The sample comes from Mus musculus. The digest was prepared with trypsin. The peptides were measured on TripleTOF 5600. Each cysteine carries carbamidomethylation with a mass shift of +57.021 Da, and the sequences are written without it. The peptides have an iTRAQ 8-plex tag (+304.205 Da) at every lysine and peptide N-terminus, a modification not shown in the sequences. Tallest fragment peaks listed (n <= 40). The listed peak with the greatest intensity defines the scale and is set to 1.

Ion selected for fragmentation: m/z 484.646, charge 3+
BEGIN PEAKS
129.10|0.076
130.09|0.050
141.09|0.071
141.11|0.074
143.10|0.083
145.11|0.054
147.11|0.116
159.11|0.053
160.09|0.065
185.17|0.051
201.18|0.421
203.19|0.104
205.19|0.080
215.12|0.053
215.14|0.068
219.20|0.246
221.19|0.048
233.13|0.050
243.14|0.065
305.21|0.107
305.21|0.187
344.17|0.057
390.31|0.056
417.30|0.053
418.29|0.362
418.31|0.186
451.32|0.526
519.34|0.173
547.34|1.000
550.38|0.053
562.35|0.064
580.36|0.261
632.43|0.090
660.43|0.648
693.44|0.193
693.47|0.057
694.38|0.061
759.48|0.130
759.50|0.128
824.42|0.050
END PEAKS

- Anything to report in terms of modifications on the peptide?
  No.

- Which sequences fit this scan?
  LELVLEK (prob. 85%); alternatively LELVIEK (prob. 10%)

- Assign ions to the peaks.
  y1 = 451.32, y2 = 580.36, y3 = 693.44, b1 = 418.29, b2 = 547.34, b3 = 660.43, b4 = 759.48, y2-H2O = 562.35, a1 = 390.31, a2 = 519.34, a3 = 632.43, whole tag = 305.21